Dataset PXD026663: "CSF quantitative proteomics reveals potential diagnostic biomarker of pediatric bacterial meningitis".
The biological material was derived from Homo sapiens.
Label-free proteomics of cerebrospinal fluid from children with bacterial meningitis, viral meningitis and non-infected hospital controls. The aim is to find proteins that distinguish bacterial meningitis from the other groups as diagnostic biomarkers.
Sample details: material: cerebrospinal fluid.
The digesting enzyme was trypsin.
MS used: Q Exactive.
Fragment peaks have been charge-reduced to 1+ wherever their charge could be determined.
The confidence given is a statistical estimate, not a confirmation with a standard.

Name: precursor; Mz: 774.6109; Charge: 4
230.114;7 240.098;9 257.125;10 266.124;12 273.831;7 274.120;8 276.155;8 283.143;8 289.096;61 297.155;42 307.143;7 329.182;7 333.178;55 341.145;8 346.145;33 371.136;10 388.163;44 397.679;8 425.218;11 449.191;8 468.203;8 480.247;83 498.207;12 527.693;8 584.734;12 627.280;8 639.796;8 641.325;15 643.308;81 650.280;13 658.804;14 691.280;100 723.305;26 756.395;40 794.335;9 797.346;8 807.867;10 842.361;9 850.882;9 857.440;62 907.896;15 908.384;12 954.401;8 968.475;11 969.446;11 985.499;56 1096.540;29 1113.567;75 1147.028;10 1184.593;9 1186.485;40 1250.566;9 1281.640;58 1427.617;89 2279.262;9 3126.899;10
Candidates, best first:
#1 C(+57.02)QVKDHEDSSLQWSNPAQQTLYFGEK: 99%
Theoretical neutral mass: 3094.4091 Da; Precursor mass error: +1.8 ppm; Explained intensity: 74%; Cleavages seen: 17 of 25; Organism: Homo sapiens; Order not fixed by the main ion series: C1-Q2, K4-E7, D8-S10, W13-S14, E25-K26
Ions assigned:
ion	m/z
internal-QT	230.114
internal-QQ	257.125
internal-WS	274.120
y2	276.155
internal-NPA	283.143
b2	289.096
internal-PAQ	297.155
b5-H2O++	307.143
internal-SLQ	329.182
y3	333.178
b3-NH3	371.136
b3	388.163
b7++	449.191
y4	480.247
b8-NH3++	498.207
b10-H2O++	584.734
y11++	641.325
y5	643.308
b11++	650.280
y6	756.395
b14-NH3++	842.361
b14++	850.882
y7	857.440
b15++	907.896
y8-NH3	968.475
y8	985.499
y9-NH3	1096.540
y9	1113.567
y10	1184.593
b10	1186.485
y11	1281.640
b12	1427.617